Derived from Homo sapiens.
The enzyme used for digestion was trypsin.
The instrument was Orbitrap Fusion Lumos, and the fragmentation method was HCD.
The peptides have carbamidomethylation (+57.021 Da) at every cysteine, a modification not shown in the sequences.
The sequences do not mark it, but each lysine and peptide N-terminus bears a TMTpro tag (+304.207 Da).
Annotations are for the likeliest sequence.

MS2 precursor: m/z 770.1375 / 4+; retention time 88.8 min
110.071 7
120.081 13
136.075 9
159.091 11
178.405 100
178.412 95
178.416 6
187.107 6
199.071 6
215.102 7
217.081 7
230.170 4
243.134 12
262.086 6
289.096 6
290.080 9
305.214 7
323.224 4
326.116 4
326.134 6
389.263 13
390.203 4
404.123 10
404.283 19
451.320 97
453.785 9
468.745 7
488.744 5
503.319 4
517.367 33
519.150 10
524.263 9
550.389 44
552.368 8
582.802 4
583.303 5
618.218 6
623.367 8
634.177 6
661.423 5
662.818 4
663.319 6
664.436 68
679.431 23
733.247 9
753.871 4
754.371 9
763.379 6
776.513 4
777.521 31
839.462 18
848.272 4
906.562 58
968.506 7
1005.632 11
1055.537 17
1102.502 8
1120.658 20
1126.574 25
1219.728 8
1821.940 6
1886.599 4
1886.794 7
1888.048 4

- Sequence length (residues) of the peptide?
  21 amino acid residues.

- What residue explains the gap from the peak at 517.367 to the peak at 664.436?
  Between the peaks lies a gap of 147.069, matching phenylalanine (F), for which the residue mass is 147.068.

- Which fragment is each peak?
  * 451.320 = y1+
* 664.436 = b3+
* 906.562 = b5+
* 550.389 = y2+
* 517.367 = b2+
* 777.521 = b4+
* 1126.574 = y7+
* 679.431 = y3+
* 1120.658 = b7+
* 404.283 = b1+
* 839.462 = y4+
* 1055.537 = y6+
* 120.081 = imm(F)
* 243.134 = int LE
* 1005.632 = b6+
* 404.123 = int DCQ
* 519.150 = int DDCQ
* 290.080 = int EC
* 1219.728 = b8+
* 968.506 = y5+
* 215.102 = int VD
* 305.214 = whole tag
* 217.081 = int SE
* 187.107 = int VD-CO
* 199.071 = int SE-H2O
* 289.096 = int CQ
* 262.086 = int EC-CO
* 661.423 = y3-H2O+
* 390.203 = int FLE

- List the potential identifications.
  - VIFLEVDVDDCQDVASECEVK (prob. 99%)

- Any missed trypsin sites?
  No.

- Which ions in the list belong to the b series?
  b1, b2, b3, b4, b5, b6, b7 and b8.